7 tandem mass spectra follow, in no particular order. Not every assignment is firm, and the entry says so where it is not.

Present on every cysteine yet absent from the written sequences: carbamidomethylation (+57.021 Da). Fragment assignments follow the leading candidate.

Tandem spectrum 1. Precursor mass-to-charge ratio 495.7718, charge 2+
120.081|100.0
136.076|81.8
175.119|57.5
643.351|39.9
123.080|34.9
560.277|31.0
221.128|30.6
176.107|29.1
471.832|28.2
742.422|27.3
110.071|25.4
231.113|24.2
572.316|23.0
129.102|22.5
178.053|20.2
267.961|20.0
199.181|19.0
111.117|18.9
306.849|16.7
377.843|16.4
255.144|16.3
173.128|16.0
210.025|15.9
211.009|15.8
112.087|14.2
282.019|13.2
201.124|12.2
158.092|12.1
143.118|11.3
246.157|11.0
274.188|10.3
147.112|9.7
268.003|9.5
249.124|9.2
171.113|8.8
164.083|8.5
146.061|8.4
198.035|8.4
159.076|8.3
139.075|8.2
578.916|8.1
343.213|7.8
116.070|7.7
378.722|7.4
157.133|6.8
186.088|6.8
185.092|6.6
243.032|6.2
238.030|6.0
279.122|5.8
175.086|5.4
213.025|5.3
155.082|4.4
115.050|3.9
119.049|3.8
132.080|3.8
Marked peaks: 112.09 is imm(R-NH3), 120.08 is imm(F), 158.09 is y1-NH3, 175.12 is y1, 221.13 is a2, 231.11 is b2-H2O, 249.12 is b2, 255.14 is y2-NH3, 343.21 is y3, 572.32 is y5, 643.35 is y6, 742.42 is y7
Top candidate: FTVATQAPR
Estimated confidence: 80%
Precursor neutral mass: 989.529 Da

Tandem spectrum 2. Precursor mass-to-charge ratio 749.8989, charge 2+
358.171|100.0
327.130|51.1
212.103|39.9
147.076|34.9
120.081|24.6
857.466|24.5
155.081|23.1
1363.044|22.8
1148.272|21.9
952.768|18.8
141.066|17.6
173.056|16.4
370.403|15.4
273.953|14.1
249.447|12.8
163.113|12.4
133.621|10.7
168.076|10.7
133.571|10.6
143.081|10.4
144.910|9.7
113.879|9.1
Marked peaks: no assignments
Top candidate: no peptide assigned
Precursor neutral mass: 1497.783 Da

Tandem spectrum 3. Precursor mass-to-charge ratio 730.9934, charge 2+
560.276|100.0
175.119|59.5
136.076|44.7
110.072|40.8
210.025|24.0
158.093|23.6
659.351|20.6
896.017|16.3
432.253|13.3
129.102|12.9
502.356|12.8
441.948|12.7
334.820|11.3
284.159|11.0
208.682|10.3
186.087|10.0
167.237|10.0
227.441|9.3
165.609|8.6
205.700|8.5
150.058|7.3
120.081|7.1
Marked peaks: no assignments
Top candidate: no peptide assigned
Precursor neutral mass: 1459.972 Da

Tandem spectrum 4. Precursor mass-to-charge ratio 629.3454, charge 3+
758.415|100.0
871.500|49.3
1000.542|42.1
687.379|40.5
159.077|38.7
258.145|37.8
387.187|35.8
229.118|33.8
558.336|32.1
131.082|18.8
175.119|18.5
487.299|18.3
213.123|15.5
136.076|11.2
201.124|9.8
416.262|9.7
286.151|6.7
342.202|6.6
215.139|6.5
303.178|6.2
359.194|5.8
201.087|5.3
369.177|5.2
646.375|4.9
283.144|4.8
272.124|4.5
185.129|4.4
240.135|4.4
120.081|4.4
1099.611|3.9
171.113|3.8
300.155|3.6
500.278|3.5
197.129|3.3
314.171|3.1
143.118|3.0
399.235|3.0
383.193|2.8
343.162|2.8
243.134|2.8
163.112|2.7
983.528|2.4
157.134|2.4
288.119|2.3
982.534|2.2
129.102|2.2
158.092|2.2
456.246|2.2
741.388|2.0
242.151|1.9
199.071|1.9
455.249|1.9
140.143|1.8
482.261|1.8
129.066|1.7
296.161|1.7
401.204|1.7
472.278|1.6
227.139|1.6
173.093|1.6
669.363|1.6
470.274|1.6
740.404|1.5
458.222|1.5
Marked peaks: 131.08 is a2, 158.09 is y1-NH3, 159.08 is b2, 175.12 is y1, 240.14 is b3-H2O, 258.15 is b3, 296.16 is int(IEA-H2O), 314.17 is int(IEA), 342.20 is int(VIE), 482.26 is b5-H2O, 1099.61 is y10-NH3
Top candidate: GTVIEAQAAIQAALAM[+15.9949]RR
Estimated confidence: 55%
Precursor neutral mass: 1885.014 Da

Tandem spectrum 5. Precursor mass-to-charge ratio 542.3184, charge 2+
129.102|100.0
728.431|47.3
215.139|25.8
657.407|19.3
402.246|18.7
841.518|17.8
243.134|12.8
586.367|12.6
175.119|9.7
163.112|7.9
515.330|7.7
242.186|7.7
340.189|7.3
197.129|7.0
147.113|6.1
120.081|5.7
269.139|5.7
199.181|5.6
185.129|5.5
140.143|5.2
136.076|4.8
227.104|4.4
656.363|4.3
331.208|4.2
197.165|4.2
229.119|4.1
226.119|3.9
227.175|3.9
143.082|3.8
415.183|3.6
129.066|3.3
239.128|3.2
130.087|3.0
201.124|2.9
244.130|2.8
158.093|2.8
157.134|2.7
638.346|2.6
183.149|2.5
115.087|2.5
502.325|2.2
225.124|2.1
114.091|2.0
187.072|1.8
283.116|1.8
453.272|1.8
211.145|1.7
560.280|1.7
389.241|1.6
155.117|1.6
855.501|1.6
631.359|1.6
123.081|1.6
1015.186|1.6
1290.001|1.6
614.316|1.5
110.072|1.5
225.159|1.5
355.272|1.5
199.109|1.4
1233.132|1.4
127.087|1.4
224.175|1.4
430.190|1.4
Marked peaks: 129.10 is y1-H2O, 130.09 is y1-NH3, 147.11 is y1, 215.14 is a2, 225.12 is b2-H2O, 243.13 is b2, 340.19 is int(LPE), 389.24 is y3, 453.27 is b4, 502.33 is y4
Top candidate: EILPELLEK
Estimated confidence: 95%
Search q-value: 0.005
Precursor neutral mass: 1082.622 Da

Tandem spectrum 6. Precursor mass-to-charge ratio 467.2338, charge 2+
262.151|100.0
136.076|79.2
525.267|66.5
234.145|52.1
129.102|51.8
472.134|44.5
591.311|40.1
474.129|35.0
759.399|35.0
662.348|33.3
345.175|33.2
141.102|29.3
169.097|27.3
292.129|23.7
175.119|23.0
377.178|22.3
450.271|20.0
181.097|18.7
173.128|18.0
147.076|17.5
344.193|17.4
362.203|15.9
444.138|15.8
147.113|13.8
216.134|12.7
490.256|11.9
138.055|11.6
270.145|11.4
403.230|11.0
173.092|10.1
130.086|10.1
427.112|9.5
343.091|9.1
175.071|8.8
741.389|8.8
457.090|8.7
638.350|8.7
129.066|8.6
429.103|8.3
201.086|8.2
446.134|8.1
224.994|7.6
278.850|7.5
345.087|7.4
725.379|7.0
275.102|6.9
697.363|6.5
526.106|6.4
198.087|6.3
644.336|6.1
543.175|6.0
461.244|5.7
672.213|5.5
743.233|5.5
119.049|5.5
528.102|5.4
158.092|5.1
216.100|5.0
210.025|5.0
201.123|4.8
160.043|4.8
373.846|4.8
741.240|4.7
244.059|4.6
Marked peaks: 129.10 is a2, 158.09 is y1-NH3, 175.12 is y1, 377.18 is y3, 490.26 is y4, 644.34 is b7
Top candidate: GVATDLSDR
Estimated confidence: 40%
Precursor neutral mass: 932.453 Da

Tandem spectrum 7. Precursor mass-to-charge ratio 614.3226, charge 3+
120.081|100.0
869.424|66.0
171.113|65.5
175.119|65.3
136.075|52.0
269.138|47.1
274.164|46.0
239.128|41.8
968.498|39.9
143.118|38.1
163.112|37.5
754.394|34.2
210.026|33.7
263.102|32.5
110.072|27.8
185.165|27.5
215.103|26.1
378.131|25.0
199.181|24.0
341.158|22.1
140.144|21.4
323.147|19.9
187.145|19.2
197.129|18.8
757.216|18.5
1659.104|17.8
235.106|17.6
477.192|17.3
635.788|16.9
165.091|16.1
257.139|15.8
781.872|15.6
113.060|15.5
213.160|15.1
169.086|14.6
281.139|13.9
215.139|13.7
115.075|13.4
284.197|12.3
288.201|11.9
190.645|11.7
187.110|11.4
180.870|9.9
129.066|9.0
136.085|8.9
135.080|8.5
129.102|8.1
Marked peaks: 110.07 is imm(H), 120.08 is imm(F), 143.12 is a2, 171.11 is b2, 175.12 is y1, 257.14 is y4-NH3²⁺, 284.20 is b3, 378.13 is int(DFD), 754.39 is y6, 869.42 is y7, 968.50 is y8
Top candidate: IGIVDFDIVDHSNLQR
Estimated confidence: 90%
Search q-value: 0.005
Precursor neutral mass: 1839.946 Da

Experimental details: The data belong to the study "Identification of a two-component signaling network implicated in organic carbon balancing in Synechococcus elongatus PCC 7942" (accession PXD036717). Source organism: Synechococcus elongatus PCC 7942 = FACHB-805. The protease used was trypsin. Recorded on Q Exactive. The peak lists were processed by MaxQuant, which moves fragments of known charge to their 1+ m/z.